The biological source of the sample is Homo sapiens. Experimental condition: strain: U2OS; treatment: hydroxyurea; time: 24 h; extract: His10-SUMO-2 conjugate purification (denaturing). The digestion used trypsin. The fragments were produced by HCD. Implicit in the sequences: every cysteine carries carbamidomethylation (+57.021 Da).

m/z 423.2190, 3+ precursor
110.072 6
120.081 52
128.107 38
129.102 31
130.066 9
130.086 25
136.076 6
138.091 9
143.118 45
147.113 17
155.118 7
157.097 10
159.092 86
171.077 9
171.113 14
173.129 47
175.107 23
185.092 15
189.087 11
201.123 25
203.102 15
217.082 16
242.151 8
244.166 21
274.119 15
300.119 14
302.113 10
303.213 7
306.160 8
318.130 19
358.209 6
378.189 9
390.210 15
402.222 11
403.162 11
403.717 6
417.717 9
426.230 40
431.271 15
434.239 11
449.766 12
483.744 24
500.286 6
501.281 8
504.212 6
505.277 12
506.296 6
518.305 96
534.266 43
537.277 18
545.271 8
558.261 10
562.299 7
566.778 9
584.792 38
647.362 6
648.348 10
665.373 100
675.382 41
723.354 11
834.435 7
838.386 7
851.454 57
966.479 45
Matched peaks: 147.113: y1 +K | 303.213: y2 +R | 431.271: y3 +Q | 518.305: y4 +S | 665.373: y5 +F | 851.454: y6 +W | 426.230: y6(2+) | 966.479: y7 +D | 483.744: y7(2+) | 534.266: y8(2+) +T | 584.792: y9(2+) +T | 201.123: b2 +VT | 129.102: y1-H2O | 130.086: y1-NH3 | 501.281: y4-NH3 | 647.362: y5-H2O | 648.348: y5-NH3 | 417.717: y6-NH3(2+) | 173.129: a2 | 175.107: TT-CO internal | 185.092: TT-H2O internal | 189.087: TD-CO internal | 203.102: TT internal | 217.082: TD internal | 274.119: DW-CO internal | 300.119: TTD-H2O internal | 302.113: DW internal | 318.130: TTD internal | 403.162: TDW internal | 504.212: TTDW internal | 120.081: Imm-F | 159.092: Imm-W
First choice: VTTDWFSQRK (0.99)
Modified residues: none
Molecular formula: C57H86N16O17
Theoretical neutral mass: 1266.6357 Da
Protein: E3 ubiquitin-protein ligase Arkadia (RNF111, Q6ZNA4)
Location: 914-923
Taxon: Homo sapiens